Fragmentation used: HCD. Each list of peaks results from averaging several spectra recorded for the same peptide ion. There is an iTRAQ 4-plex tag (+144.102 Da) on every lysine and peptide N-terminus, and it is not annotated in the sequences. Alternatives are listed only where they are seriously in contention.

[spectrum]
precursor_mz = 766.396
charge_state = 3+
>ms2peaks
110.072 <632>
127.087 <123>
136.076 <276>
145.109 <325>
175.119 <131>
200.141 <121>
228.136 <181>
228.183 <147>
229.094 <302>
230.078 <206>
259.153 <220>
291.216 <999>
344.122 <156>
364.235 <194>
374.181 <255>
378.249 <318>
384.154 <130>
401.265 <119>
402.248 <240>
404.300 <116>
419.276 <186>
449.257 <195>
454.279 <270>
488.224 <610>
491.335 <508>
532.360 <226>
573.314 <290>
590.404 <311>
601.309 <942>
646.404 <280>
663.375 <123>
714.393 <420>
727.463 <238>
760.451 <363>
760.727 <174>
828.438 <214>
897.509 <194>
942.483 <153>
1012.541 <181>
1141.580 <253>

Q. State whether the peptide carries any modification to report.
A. No modification to report.

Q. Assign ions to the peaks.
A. 291.216 is y1 +K | 419.276 is y2 +Q | 532.360 is y3 +L | 646.404 is y4 +N | 760.451 is y5 +N | 897.509 is y6 +H | 449.257 is y6++ | 1012.541 is y7 +D | 1141.580 is y8 +E | 259.153 is b1 +N | 374.181 is b2 +D | 488.224 is b3 +N | 601.309 is b4 +I | 714.393 is b5 +I | 828.438 is b6 +N | 942.483 is b7 +N | 401.265 is y2-H2O | 402.248 is y2-NH3 | 573.314 is a4 | 760.727 is parent-NH3+++ | 200.141 is NI-CO internal | 228.136 is NI internal | 229.094 is NN internal | 230.078 is DN internal | 110.072 is imm(H) | 145.109 is tag ion

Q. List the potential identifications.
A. NDNIINNTIEDHNNLQK
Certainty: confident, 99%

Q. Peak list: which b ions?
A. b1, b2, b3, b4, b5, b6 and b7.

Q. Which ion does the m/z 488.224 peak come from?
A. m/z 488.224 = b3; the first 3 residues (NDN), charge 1+.

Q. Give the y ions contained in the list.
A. y1, y2, y3, y4, y5, y6, y7 and y8.